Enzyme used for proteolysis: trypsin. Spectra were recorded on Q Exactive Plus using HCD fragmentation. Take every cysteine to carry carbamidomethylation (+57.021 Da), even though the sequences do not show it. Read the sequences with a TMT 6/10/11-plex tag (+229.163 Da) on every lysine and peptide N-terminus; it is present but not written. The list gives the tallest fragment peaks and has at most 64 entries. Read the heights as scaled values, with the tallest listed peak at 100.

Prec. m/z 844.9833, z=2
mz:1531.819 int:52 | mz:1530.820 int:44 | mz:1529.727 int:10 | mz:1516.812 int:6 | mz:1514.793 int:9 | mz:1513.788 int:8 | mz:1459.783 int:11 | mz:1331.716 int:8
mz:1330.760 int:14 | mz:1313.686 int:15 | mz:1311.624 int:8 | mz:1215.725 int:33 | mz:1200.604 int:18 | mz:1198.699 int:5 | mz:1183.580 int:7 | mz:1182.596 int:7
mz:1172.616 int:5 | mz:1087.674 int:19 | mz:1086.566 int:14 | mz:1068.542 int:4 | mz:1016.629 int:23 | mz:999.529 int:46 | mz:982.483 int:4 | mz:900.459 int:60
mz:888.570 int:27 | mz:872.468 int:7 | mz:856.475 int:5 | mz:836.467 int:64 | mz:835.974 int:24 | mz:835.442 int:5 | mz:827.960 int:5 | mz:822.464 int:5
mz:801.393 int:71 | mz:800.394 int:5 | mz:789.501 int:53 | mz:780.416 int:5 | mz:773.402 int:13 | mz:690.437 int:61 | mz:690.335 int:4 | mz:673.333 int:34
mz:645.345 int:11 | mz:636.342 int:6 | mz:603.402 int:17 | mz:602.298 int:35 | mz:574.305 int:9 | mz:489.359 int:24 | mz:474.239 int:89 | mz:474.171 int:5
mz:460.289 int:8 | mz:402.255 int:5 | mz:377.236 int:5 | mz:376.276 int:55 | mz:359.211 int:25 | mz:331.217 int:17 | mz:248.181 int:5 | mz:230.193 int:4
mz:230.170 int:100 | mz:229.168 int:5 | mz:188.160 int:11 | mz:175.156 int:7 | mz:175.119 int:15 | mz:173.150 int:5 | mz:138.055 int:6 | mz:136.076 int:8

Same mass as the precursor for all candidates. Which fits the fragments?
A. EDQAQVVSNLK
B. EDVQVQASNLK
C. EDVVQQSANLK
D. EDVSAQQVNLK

A
Matched b and y ions per candidate: 20 for A, 12 for B, 10 for C and 10 for D.

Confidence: 99%
Fragment matches:
- cleaved tag, 230.17
- a1, 331.22
- b1, 359.21
- y1, 376.28
- b2, 474.24
- y2, 489.36
- a3, 574.31
- b3, 602.30
- y3, 603.40
- b4, 673.33
- y4, 690.44
- a5, 773.40
- y5, 789.50
- b5, 801.39
- precursor-H2O++, 835.97
- precursor-NH3++, 836.47
- a6, 872.47
- y6, 888.57
- b6, 900.46
- b7, 999.53
- y7, 1016.63
- b8-H2O, 1068.54
- b8, 1086.57
- y8, 1087.67
- a9, 1172.62
- b9-H2O, 1182.60
- b9-NH3, 1183.58
- y9-NH3, 1198.70
- b9, 1200.60
- y9, 1215.73
- b10, 1313.69
- y10, 1330.76